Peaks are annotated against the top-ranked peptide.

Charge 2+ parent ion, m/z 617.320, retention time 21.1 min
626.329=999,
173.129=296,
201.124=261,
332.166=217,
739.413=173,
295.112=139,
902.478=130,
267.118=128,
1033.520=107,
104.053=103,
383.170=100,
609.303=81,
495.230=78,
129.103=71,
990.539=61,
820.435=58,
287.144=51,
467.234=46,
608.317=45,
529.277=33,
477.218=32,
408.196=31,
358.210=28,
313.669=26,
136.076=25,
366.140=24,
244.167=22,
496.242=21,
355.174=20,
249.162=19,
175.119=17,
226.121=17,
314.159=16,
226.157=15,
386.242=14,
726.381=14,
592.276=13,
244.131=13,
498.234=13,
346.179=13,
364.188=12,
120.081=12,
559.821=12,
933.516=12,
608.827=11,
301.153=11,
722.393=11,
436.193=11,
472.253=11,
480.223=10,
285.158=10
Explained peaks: 244.17 is y2 +PK, 358.21 is y3 +N, 472.25 is y4 +N, 529.28 is y5 +G, 626.33 is y6 +P, 313.67 is y6(2+), 739.41 is y7 +I, 902.48 is y8 +Y, 1033.52 is y9 +M, 201.12 is b2 +SI, 332.17 is b3 +M, 495.23 is b4 +Y, 608.32 is b5 +I, 129.10 is y1-H2O, 226.16 is y2-H2O, 609.30 is y6-NH3, 722.39 is y7-NH3, 314.16 is b3-H2O, 477.22 is b4-H2O, 173.13 is a2, 467.23 is a4, 267.12 is int MY-CO, 295.11 is int MY, 383.17 is int PGNN, 408.20 is int IMY, 480.22 is int PGNNP, 104.05 is imm M, 136.08 is imm Y
Likeliest peptide: SIMYIPGNNPK
Probability: 99%
Modifications: none
Molecular formula: C55H88N14O16S
Intensity explained: 88%
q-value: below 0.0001
Protein: Citrate lyase beta subunit-like (DEACI_2824, A0A8S0XZ75)
Species: Acididesulfobacillus acetoxydans
Likely co-fragmented peptide: DKGIGQVVFDR (2+), giving 175.12 is y1, 244.13 is b2, 301.15 is b3, 820.44 is y7, 933.52 is y8, 990.54 is y9

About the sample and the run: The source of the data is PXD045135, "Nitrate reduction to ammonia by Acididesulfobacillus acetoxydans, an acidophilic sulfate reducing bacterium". Organism(s): Acididesulfobacillus acetoxydans. Cleavage enzyme: trypsin. Instrument and fragmentation method: Orbitrap Exploris 480, HCD.